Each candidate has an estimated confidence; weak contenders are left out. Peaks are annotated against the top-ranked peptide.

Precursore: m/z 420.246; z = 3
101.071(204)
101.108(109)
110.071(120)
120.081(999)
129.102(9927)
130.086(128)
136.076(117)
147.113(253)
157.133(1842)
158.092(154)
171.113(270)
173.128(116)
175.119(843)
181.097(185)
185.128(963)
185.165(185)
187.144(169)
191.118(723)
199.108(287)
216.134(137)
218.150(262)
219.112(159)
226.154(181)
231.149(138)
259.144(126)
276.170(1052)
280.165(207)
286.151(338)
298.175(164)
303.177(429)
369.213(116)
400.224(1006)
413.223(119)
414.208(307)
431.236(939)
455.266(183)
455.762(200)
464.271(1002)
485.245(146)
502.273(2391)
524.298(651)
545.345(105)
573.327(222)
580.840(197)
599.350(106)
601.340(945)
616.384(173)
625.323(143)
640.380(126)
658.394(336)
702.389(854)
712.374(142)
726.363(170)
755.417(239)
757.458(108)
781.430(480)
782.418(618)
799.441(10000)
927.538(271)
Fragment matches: 175.119 = y1, 303.177 = y2, 431.236 = y3, 502.273 = y4, 601.340 = y5, 702.389 = y6, 799.441 = y7, 400.224 = y7 2+, 927.538 = y8, 464.271 = y8 2+, 573.327 = y10 2+, 185.128 = b2, 658.394 = b6, 757.458 = b7, 158.092 = y1-NH3, 286.151 = y2-NH3, 413.223 = y3-H2O, 414.208 = y3-NH3, 485.245 = y4-NH3, 781.430 = y7-H2O, 782.418 = y7-NH3, 455.266 = y8-H2O 2+, 455.762 = y8-NH3 2+, 640.380 = b6-H2O, 157.133 = a2, 171.113 = internal-VA, 181.097 = internal-PT-H2O, 191.118 = internal-AF-CO, 199.108 = internal-PT, 219.112 = internal-AF, 226.154 = internal-KP, 276.170 = internal-FK, 280.165 = internal-PTV-H2O, 298.175 = internal-PTV, 369.213 = internal-PTVA, 101.071 = Q immonium, 101.108 = K immonium, 120.081 = F immonium
Candidates:
* IAFKPTVAQQR 99%
Observed mass: 1257.716 Da
Termini: one end was not made by the enzyme

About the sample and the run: Protease for the digest: trypsin. Data acquired on Q Exactive HF-X.